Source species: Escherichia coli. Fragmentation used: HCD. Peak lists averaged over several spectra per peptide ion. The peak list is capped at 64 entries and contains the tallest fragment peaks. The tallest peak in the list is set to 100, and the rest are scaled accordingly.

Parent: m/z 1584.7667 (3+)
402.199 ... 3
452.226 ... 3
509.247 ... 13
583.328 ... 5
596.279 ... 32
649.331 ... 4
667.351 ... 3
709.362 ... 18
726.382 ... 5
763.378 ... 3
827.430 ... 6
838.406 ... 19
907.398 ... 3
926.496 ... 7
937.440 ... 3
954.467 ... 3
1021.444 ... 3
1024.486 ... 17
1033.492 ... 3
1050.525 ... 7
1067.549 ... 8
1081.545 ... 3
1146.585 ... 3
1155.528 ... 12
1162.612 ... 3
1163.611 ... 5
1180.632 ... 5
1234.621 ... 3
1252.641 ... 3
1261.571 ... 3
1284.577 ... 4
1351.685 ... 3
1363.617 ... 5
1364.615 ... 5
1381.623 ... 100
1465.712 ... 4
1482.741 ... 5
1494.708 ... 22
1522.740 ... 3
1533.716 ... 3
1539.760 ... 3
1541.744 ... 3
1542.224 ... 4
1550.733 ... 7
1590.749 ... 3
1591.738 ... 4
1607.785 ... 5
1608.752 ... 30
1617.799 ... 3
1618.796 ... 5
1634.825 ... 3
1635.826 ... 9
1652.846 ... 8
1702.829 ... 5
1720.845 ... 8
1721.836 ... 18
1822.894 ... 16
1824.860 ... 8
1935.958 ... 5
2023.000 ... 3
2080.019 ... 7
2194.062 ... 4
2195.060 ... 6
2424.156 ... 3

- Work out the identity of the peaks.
  y3 452.226; y4 509.247; y5 596.279; y6 709.362; y7 838.406; y8 1024.486; y9 1155.528; y10 1284.577; y11 1381.623; y12 1494.708; y13 1608.752; y14 1721.836; y15 1822.894; y16 1935.958; y17 2023.000; y18 2080.019; y19 2194.062; y28(2+) 1550.733; b4 402.199; b7 726.382; b9 954.467; b10 1067.549; b11 1180.632; b14 1482.741; b15 1539.760; b16 1652.846; y11-H2O 1363.617; y13-H2O 1590.749; y13-NH3 1591.738; y28-NH3(2+) 1542.224; b9-NH3 937.440; b10-NH3 1050.525; b11-NH3 1163.611; b14-NH3 1465.712; b15-NH3 1522.740; b16-H2O 1634.825; y11-H2O 13C 1364.615; y19 13C 2195.060

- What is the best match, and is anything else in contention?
  SSINPNLNNILGNMGLPYGTMGATQNGSLTLNLPEMWEISGYNR
Confidence: 0.99
Alternatives: none in contention

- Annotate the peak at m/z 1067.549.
  At m/z 1067.549: b10, corresponding to the first 10 residues (SSINPNLNNI), charge 1+.